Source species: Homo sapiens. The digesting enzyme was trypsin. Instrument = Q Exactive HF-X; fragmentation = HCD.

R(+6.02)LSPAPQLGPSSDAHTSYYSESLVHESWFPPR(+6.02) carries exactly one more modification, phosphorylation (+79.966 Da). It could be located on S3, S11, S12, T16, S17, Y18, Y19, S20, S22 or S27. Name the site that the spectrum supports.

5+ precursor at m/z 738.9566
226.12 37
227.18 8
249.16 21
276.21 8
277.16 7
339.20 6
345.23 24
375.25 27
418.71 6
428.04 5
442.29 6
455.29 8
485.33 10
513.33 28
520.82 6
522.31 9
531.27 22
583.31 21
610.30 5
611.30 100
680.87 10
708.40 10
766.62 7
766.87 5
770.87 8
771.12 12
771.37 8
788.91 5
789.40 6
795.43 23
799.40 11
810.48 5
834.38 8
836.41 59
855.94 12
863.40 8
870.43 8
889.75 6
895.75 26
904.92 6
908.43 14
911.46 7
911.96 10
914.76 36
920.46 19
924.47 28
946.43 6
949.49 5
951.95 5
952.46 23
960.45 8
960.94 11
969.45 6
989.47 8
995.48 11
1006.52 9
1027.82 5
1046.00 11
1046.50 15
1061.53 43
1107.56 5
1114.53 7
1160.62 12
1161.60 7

b5+ at 611.30, b7+ at 836.41 and y24+++ at 914.76 will fit S3 but will not fit S11. S3 accounts for b5+ at 611.30, b7+ at 836.41 and y24+++ at 914.76, which S12 cannot do. On the basis of b5+ at 611.30, b7+ at 836.41 and y24+++ at 914.76, the site that fits is S3, not T16. The modification is located at S3, i.e. R(+6.02)LS(+79.97)PAPQLGPSSDAHTSYYSESLVHESWFPPR(+6.02).

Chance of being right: 0.99
Annotated peaks: 226.12 [PQ internal]; 276.21 [b2+]; 339.20 [PQL internal]; 345.23 [b3-H3PO4+]; 375.25 [y3+]; 418.71 [b7++]; 442.29 [b4-H3PO4+]; 513.33 [b5-H3PO4+]; 522.31 [y4+]; 531.27 [y8++]; 583.31 [a5+]; 611.30 [b5+]; 680.87 [y11++]; 708.40 [y5+]; 788.91 [y13++]; 789.40 [y13++ 13C]; 795.43 [y6+]; 834.38 [y21+++]; 836.41 [b7+]; 863.40 [y22+++]; 870.43 [y14++]; 895.75 [y23+++]; 914.76 [y24+++]; 924.47 [y7+]; 949.49 [b8+]; 951.95 [y15++]; 952.46 [y25+++]; 995.48 [y16++]; 1006.52 [b9+]; 1046.00 [y17++]; 1046.50 [y17++ 13C]; 1061.53 [y8+]; 1114.53 [y18++]